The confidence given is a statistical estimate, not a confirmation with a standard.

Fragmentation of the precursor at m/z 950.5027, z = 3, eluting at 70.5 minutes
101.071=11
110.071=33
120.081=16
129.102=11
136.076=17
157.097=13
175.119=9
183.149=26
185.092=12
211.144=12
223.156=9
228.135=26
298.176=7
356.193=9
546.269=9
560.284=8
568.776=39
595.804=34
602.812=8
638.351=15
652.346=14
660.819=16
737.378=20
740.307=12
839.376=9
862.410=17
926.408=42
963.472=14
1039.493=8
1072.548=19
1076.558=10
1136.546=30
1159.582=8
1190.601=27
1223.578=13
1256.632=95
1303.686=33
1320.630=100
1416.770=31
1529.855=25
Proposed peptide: VQQMIHPGVEALLLPSPISVEM[+15.9949]SAMR [0.60]; or VQQMIHPGVEALLLPSPISVEMSAM[+15.9949]R [0.30]
The site of the modification is ambiguous.
Measured neutral mass: 2848.486 Da
Fragment assignments (top candidate):
101.071=11 imm Q
110.071=33 imm H
120.081=16 none
129.102=11 int GV-CO
136.076=17 none
157.097=13 int GV
175.119=9 y1
183.149=26 int LP-CO
185.092=12 int PS
211.144=12 int LP
223.156=9 none
228.135=26 b2
298.176=7 int LPS
356.193=9 b3
546.269=9 none
560.284=8 b10++
568.776=39 y10++
595.804=34 b11++
602.812=8 none
638.351=15 none
652.346=14 b12++
660.819=16 y12++
737.378=20 b6
740.307=12 y6
839.376=9 y7
862.410=17 y8-CH4SO
926.408=42 y8
963.472=14 none
1039.493=8 y9
1072.548=19 y10-CH4SO
1076.558=10 none
1136.546=30 y10
1159.582=8 y11-CH4SO
1190.601=27 b11
1223.578=13 y11
1256.632=95 y12-CH4SO
1303.686=33 b12
1320.630=100 y12
1416.770=31 b13
1529.855=25 b14

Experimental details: The sample was digested using trypsin. Note that fragmentation was by HCD.